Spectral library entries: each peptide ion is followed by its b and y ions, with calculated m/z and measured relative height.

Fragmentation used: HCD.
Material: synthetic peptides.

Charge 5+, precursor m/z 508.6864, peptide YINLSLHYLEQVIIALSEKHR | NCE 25
<pre>
175.119;2.9 = y1
277.155;9.5 = b2
312.178;3.9 = y2
318.522;4.7 = y8+++
328.677;3.1 = y5++
356.217;8.6 = y9+++
385.219;11.7 = y6++
391.198;4.1 = b3
420.738;34.1 = y7++
421.232;15.3 = b7++
440.273;2.5 = y3
477.280;100.0 = y8++
502.764;2.9 = b8++
533.822;71.6 = y9++
559.306;3.4 = b9++
569.315;3.0 = y4
583.356;13.2 = y10++
623.827;18.5 = b10++
656.347;9.0 = y5
687.856;24.2 = b11++
737.390;5.0 = b12++
769.432;5.2 = y6
840.469;8.2 = y7
841.457;5.2 = b7
1004.520;2.3 = b8
1117.604;4.6 = b9
1246.647;6.5 = b10
1374.705;4.8 = b11
</pre>

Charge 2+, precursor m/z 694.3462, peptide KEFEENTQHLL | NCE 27
<pre>
245.186;7.2 = y2
258.145;4.1 = b2
382.245;16.6 = y3
405.213;3.6 = b3
510.303;2.1 = y4
534.256;4.0 = b4
572.257;100.0 = b9++
611.351;3.4 = y5
628.799;71.8 = b10++
663.298;3.9 = b5
725.394;5.7 = y6
777.341;3.1 = b6
854.437;7.3 = y7
878.389;3.3 = b7
983.479;6.9 = y8
1006.448;30.9 = b8
1130.548;21.0 = y9
1143.506;12.9 = b9
1259.590;15.1 = y10
</pre>

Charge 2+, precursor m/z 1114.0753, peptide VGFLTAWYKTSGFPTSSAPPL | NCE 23
<pre>
229.155;10.1 = y2
326.207;100.0 = y3
397.245;2.5 = y4
589.334;2.3 = b6
769.409;19.5 = y8
775.414;3.0 = b7
872.441;1.7 = b16++
916.477;1.5 = y9
938.477;3.9 = b8
973.499;2.5 = y10
1000.002;2.1 = b19++
1167.620;2.8 = b10
1254.652;1.5 = b11
1289.674;2.2 = y13
1311.673;2.3 = b12
1452.737;2.8 = y14
1458.742;11.1 = b13
1638.816;2.8 = y15
1709.853;1.4 = y16
1810.901;1.7 = y17
1830.906;1.9 = b17
1901.943;21.2 = b18
</pre>

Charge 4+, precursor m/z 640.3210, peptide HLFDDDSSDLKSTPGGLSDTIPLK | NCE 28
<pre>
147.113;14.1 = y1
251.150;22.5 = b2
260.197;5.6 = y2
357.250;77.9 = y3
372.153;2.0 = b6++
387.224;17.6 = y7++
398.219;3.1 = b3
415.669;2.9 = b7++
443.766;4.2 = y8++
470.334;9.9 = y4
513.246;4.2 = b4
539.246;2.3 = b15+++
549.314;11.5 = y11++
558.253;9.2 = b16+++
571.381;26.0 = y5
595.948;2.6 = b17+++
624.958;9.3 = b18+++
628.273;8.4 = b5
680.804;3.2 = b12++
686.408;38.9 = y6
731.328;23.5 = b13++
743.299;17.3 = b6
773.440;100.0 = y7
808.365;6.2 = b15++
821.457;6.5 = y16++
836.876;59.8 = b16++
864.973;4.0 = y17++
893.418;15.5 = b17++
943.546;3.9 = y9
1000.567;6.4 = y10
1032.391;11.9 = b9
1145.475;16.1 = b10
</pre>

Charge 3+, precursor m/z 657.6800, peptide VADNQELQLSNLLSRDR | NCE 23
<pre>
171.113;26.3 = b2
175.119;2.7 = y1
267.143;0.3 = y4++
286.140;7.0 = b3
400.183;3.7 = b4
437.249;0.9 = y7++
480.765;3.6 = y8++
528.241;3.8 = b5
533.279;0.2 = y4
537.307;4.7 = y9++
601.336;14.8 = y10++
657.878;46.5 = y11++
722.399;29.3 = y12++
770.368;0.7 = b7
786.429;14.7 = y13++
843.450;19.8 = y14++
898.427;0.3 = b8
898.961;0.8 = b16++
900.964;100.0 = y15++
936.482;39.6 = y16++
</pre>

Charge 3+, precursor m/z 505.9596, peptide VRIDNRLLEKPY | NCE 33
<pre>
182.081;25.4 = y1
256.177;4.5 = b2
279.134;67.4 = y2
369.261;2.9 = b3
377.720;4.7 = b6++
407.229;2.6 = y3
484.288;45.0 = b4
490.804;4.7 = b8++
516.795;20.8 = y8++
555.325;23.6 = b9++
574.309;3.2 = y9++
619.372;100.0 = b10++
</pre>